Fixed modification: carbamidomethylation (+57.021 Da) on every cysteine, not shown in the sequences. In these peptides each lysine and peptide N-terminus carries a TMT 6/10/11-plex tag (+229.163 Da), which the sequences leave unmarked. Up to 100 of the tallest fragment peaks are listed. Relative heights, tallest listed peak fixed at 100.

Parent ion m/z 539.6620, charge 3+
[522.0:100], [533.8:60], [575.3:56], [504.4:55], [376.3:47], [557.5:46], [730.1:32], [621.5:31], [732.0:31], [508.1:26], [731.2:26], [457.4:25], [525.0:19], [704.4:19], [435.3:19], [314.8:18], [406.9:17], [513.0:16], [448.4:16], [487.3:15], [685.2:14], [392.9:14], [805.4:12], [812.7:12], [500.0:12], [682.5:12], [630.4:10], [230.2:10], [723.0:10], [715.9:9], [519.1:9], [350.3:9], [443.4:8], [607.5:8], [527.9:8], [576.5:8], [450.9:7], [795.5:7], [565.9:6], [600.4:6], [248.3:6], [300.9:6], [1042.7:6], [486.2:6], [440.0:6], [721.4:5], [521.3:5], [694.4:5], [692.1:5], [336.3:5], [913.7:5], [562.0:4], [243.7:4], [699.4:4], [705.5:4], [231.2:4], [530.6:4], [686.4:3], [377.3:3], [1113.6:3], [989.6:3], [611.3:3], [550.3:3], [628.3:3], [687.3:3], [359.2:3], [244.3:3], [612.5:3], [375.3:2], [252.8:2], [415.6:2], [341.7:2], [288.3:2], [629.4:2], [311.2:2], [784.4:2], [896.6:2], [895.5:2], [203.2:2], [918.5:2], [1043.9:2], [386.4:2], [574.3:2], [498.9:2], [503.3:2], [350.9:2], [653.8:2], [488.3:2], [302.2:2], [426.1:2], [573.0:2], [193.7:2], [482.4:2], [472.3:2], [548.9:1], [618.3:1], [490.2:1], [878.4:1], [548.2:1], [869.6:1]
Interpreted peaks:
- y1, 376.3
- y2, 504.4
- y3, 575.3
- y4, 704.4
- y5, 805.4
- y7, 989.6
- b3, 628.3
- b3^2, 314.8
- b4, 699.4
- b4^2, 350.3
- b5, 812.7
- b5^2, 406.9
- b6, 913.7
- b6^2, 457.4
- b7, 1042.7
- b7^2, 522.0
- b8, 1113.6
- b8^2, 557.5
- b9^2, 621.5
- y2-NH3, 487.3
- b4-NH3, 682.5
- b6-H2O^2, 448.4
- b7-H2O^2, 513.0
- a3, 600.4
- precursor-H2O^3, 533.8
- y1+i, 377.3
- y2-NH3+i, 488.3
- y3+i, 576.5
- y4+i, 705.5
- b7+i, 1043.9
First choice: RLEALTEAQK
Match confidence: secure, 99%
Other possibilities: none
Modifications: only the fixed ones
Formula: C65[13C]8H127N17[15N]2O21
Calculated mass: 1615.9663 Da
Precursor mass error: -1.3 ppm
Intensity explained: 59%
Cleavages seen: 7 of 9
Source protein: Alpha/beta-glucosidase agdc (PAPYR_7797, A0ABQ8UG69)
Residues: 340-349
Stretches of unproven order: R1-E3

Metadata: The sample material stems from Paratrimastix pyriformis. The sample: material: cells; tmt channels: differential centrifugation subcellular fractions (LOPIT). Digested with trypsin. Instrument used: Orbitrap Fusion. Fragmentation used: CID. Expect fragment mass errors of up to 0.5 m/z.